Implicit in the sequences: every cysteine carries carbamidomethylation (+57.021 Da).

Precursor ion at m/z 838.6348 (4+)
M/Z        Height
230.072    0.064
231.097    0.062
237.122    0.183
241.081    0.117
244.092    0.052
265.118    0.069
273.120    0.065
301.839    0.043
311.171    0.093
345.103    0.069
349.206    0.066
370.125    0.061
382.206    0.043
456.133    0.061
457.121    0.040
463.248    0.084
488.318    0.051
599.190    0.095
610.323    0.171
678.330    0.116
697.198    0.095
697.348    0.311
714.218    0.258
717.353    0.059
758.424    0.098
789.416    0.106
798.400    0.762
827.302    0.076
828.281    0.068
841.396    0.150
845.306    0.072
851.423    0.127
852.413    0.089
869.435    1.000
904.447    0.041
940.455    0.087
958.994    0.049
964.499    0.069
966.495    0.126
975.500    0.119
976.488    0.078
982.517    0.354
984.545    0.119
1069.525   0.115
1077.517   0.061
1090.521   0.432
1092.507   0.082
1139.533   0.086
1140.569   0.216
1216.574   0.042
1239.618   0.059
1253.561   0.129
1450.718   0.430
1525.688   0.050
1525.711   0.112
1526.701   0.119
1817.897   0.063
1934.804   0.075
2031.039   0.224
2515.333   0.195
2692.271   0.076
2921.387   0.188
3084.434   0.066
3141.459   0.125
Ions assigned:
y3 +TTK	349.206
y4 +N	463.248
y5 +F	610.323
y6 +S	697.348
y7 +T	798.400
y8 +A	869.435
y9 +L	982.517
b7	845.306
b17	1934.804
y8-H2O	851.423
y8-NH3	852.413
y9-H2O	964.499
b2-H2O	241.081
b3-H2O	370.125
b5-H2O	599.190
b6-H2O	714.218
b7-H2O	827.302
b7-NH3	828.281
a2	231.097
int. EN	244.092
int. SGQ	273.120
int. NDD	345.103
Leading candidate: EEENDDLPALEQHIDADYSGQLATSFNTTK (prob. 0.90)
Molecular formula: C142H215N37O57
Calculated mass: 3350.5063 Da
Precursor mass error: +1.1 ppm
Share of listed intensity explained: 46%
Protein match: Hemerythrin-like domain-containing protein (SMACR_07679, A0A8S8ZVJ3)
Protein positions: 157-186
Neutral mass: 3350.510 Da

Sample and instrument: Biological source: Sordaria macrospora. Experimental condition: strain: R19027 (wild type); genotype: wild type; genome: PRJNA391581; material: mycelium; time: 7 days; medium: BMM liquid medium; method: trypsin digestion, pH 8. The digesting enzyme was trypsin.